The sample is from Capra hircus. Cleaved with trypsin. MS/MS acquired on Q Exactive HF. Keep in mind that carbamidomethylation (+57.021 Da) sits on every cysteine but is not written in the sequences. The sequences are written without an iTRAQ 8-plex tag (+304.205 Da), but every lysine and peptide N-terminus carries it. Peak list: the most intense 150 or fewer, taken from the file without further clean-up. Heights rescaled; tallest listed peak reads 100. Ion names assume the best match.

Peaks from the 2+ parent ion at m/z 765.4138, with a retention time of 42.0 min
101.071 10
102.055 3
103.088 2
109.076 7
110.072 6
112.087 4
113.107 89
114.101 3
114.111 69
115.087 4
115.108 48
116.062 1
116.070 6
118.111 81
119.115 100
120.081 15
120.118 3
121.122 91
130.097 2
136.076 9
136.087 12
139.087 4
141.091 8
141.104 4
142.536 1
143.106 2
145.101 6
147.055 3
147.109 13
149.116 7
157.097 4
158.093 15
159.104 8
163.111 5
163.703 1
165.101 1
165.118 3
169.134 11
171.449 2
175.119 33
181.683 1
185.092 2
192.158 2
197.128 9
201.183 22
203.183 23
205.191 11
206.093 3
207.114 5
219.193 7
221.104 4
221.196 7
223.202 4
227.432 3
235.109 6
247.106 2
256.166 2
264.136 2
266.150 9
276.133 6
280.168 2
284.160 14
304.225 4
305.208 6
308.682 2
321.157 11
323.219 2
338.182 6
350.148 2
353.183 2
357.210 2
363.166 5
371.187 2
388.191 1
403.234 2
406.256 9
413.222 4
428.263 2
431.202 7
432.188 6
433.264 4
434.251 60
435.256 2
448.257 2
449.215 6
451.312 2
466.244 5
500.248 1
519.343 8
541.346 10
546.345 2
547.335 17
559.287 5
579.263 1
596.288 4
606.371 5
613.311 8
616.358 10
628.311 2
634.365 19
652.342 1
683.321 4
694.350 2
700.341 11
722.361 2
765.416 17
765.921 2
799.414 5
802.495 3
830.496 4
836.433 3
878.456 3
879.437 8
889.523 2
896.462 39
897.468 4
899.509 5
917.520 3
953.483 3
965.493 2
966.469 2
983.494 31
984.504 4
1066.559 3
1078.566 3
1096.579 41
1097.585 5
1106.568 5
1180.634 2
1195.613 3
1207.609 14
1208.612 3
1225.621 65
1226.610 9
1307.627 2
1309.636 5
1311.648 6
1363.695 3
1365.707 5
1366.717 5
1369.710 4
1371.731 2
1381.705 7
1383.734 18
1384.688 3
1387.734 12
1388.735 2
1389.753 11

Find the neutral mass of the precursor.
1528.813 Da, found by subtracting 1.00728 from the m/z and multiplying the difference by 2.

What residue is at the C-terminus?
R, arginine.

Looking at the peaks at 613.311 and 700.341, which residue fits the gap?
Between the peaks lies a gap of 87.030, matching serine (S), for which the residue mass is 87.032.

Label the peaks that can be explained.
175.119 -> y1 +R, 338.182 -> y2 +Y, 466.244 -> y3 +Q, 613.311 -> y4 +F, 700.341 -> y5 +S, 799.414 -> y6 +V, 896.462 -> y7 +P, 983.494 -> y8 +S, 1096.579 -> y9 +L, 434.251 -> b1 +E, 547.335 -> b2 +L, 634.365 -> b3 +S, 830.496 -> b5 +PV, 917.520 -> b6 +S, 158.093 -> y1-NH3, 321.157 -> y2-NH3, 449.215 -> y3-NH3, 596.288 -> y4-NH3, 683.321 -> y5-NH3, 878.456 -> y7-H2O, 879.437 -> y7-NH3, 965.493 -> y8-H2O, 966.469 -> y8-NH3, 1078.566 -> y9-H2O, 616.358 -> b3-H2O, 899.509 -> b6-H2O, 406.256 -> a1, 519.343 -> a2, 606.371 -> a3, 802.495 -> a5, 889.523 -> a6, 765.416 -> parent 2+, 157.097 -> internal SP-CO, 169.134 -> internal PV-CO, 185.092 -> internal SP, 197.128 -> internal PV, 207.114 -> internal SF-CO, 235.109 -> internal SF, 266.150 -> internal SPV-H2O, 276.133 -> internal FQ, 284.160 -> internal SPV, 363.166 -> internal SFQ, 559.287 -> internal PVSFQ, 101.071 -> immonium Q, 102.055 -> immonium E, 112.087 -> immonium R-NH3, 136.076 -> immonium Y, 113.107 -> reporter ion, 114.111 -> reporter ion, 115.108 -> reporter ion, 118.111 -> reporter ion, 119.115 -> reporter ion, 120.118 -> reporter ion, 121.122 -> reporter ion, 435.256 -> b1 isotope, 765.921 -> parent 2+ isotope, 897.468 -> y7 isotope, 984.504 -> y8 isotope, 1097.585 -> y9 isotope

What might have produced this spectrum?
{"ELSPVSFQYR": "99%"}

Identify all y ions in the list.
y1, y2, y3, y4, y5, y6, y7, y8 and y9.

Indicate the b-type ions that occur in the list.
b1, b2, b3, b5 and b6.